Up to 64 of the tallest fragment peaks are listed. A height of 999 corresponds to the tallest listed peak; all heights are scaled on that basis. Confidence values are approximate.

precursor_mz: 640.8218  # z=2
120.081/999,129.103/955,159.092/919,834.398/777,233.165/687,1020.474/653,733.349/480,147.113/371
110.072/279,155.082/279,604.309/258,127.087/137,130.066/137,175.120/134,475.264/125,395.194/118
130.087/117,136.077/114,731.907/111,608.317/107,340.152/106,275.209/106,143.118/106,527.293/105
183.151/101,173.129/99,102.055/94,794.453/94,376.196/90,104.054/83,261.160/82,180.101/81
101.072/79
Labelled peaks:
120.081 F immonium
159.092 W immonium
834.398 y7
233.165 a2
1020.474 y8
733.349 y6
604.309 y5
175.120 y1
475.264 y4
102.055 E immonium
376.196 y3
261.160 b2
Peptide call: FLWTEEVNSR (confident, 99%)
Molecular formula: C58H85N15O18 | Calculated mass: 1279.6197 Da | Mass error: +7.3 ppm | Measured neutral mass: 1279.629 Da

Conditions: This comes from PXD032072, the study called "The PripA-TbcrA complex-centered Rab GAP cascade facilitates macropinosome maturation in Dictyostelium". Sample from Dictyostelium discoideum. The study identifies the PripA-TbcrA complex acting as a Rab GAP cascade during macropinosome maturation in Dictyostelium. Proteins bound to PripA-GFP were pulled down with anti-GFP beads, separated by SDS-PAGE, and each lane was cut into three slices for LC-MS/MS. Proteins were subjected to digestion with trypsin. Data were collected with HCD fragmentation on Q Exactive.